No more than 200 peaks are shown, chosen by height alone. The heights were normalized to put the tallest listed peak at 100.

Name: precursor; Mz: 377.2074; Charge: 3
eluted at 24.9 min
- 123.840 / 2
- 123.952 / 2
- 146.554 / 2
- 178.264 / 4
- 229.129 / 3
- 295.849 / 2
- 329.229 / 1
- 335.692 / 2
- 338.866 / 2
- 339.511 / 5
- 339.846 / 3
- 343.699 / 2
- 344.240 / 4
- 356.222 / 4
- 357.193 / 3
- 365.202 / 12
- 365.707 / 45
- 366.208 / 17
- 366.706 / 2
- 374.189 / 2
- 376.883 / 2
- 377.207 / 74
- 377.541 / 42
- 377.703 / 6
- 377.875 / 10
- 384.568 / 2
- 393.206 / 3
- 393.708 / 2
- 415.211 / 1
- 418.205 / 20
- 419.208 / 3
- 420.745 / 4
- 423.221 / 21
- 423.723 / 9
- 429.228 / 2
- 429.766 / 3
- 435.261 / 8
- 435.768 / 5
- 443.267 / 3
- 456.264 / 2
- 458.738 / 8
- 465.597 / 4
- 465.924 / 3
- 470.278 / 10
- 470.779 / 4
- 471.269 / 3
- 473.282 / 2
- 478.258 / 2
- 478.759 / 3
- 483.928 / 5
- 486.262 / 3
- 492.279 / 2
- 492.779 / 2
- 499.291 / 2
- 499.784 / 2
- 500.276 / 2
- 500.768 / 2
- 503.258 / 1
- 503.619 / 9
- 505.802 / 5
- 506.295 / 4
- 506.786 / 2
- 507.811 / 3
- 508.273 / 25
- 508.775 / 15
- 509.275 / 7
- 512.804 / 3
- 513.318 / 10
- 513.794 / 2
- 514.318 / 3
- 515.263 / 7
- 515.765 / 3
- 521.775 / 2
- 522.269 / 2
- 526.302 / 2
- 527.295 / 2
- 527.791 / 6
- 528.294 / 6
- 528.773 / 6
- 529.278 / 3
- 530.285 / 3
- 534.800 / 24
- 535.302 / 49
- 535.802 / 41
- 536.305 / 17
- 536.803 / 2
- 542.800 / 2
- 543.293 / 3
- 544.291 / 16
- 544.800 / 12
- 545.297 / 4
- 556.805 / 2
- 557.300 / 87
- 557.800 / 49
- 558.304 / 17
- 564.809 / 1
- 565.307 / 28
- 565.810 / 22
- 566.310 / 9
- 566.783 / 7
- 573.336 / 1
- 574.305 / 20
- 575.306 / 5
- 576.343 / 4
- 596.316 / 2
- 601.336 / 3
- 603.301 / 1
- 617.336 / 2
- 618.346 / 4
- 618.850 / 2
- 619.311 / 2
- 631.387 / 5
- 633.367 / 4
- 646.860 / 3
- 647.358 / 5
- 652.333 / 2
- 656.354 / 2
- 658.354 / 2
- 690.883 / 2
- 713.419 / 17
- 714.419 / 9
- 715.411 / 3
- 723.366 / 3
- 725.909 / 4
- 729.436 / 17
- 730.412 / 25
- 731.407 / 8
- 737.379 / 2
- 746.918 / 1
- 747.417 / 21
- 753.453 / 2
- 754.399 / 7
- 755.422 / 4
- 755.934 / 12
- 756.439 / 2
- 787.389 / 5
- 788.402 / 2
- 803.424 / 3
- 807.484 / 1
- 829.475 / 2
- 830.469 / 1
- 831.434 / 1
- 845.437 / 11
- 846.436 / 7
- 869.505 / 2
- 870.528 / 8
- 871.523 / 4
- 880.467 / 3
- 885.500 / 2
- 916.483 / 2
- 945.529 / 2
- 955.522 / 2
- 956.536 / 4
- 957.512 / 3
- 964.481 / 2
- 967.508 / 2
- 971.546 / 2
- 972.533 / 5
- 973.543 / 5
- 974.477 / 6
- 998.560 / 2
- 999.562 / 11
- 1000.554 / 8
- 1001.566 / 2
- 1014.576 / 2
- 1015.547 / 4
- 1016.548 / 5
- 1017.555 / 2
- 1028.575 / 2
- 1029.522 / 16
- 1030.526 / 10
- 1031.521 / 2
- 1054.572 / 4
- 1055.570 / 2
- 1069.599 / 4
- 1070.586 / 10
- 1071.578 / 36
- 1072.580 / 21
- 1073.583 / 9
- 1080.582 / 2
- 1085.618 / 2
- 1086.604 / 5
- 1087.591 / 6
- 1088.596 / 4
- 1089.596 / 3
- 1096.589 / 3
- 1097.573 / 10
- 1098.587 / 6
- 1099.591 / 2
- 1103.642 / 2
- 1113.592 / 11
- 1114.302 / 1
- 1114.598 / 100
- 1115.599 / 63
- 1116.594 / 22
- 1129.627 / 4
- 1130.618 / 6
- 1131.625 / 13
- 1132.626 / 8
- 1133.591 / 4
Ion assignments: 573.336 -> y5 | 729.436 -> y6 | 443.267 -> y7^2 | 295.849 -> y7^3 | 1014.576 -> y8 | 338.866 -> y8^3 | 713.419 -> z6 | 435.261 -> z7^2 | 998.560 -> z8 | 499.784 -> z8^2 | 357.193 -> b5^2 | 418.205 -> c3 | 574.305 -> c4 | 730.412 -> c5 | 365.707 -> c5^2 | 845.437 -> c6 | 423.221 -> c6^2 | 458.738 -> c7^2 | 1015.547 -> c8 | 508.273 -> c8^2 | 356.222 -> y6-H2O^2 | 870.528 -> z7+H | 999.562 -> z8+H | 377.207 -> prec^3 | 565.307 -> prec^2 | 366.208 -> c5^2 13C | 377.541 -> prec^3 13C | 377.875 -> prec^3 13C2 | 419.208 -> c3 13C | 423.723 -> c6^2 13C | 508.775 -> c8^2 13C | 509.275 -> c8^2 13C2 | 565.810 -> prec^2 13C | 566.310 -> prec^2 13C2 | 575.306 -> c4 13C | 714.419 -> z6 13C | 846.436 -> c6 13C
Best candidate: DERRRDAVI
Match confidence: 99%
Close rivals: n/a
Molecular formula: C45H80N18O16
Monoisotopic mass: 1128.6000 Da
Precursor mass error: +0.4 ppm
Cleavages seen: 8 of 8
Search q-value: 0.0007
Protein: Phosphatidylinositol 4-kinase alpha (PI4KA, P42356)
Taxon: Homo sapiens
Residues the ladder does not order: none

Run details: Source organism: Homo sapiens. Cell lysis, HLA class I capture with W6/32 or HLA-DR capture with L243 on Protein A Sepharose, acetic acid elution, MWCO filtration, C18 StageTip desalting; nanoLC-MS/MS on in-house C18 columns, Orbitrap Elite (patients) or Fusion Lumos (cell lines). Recorded for this sample: clinical group: acute myeloid leukemia; extract: HLA-bound peptides (immunoprecipitation). The peptides were analyzed without enzymatic digestion. For these spectra the fragmentation method was EThcD.